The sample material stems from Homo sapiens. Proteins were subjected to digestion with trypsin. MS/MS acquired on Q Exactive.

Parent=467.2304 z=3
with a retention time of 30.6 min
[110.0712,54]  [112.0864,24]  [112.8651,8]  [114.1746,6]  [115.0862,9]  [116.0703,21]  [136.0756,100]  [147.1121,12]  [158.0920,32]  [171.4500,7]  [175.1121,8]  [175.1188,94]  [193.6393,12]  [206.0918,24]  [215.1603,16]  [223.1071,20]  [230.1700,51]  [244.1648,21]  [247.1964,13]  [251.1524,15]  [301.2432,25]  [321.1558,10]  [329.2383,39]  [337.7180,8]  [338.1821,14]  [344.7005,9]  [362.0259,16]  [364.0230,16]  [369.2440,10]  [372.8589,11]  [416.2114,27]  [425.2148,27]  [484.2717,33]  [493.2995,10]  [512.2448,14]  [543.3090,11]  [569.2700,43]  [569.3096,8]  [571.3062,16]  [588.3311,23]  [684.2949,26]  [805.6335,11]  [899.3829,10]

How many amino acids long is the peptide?
Residues: 10.

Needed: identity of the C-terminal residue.
Arginine, R.

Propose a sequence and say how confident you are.
[TMT6plex]-RDSQDGSSYR [99%]

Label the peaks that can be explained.
136.0756	immonium Y
175.1188	y1
230.1700	cleaved tag
569.2700	y5
484.2717	b2-17
158.0920	y1-17
425.2148	y3
416.2114	b5^2
684.2949	y6
112.0864	immonium R-17
588.3311	b3
571.3062	b3-17
251.1524	b2^2
512.2448	y4
338.1821	y2
193.6393	b1^2
899.3829	y8
321.1558	y2-17

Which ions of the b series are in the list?
b1, b2, b3 and b5.

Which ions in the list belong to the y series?
y1, y2, y3, y4, y5, y6 and y8.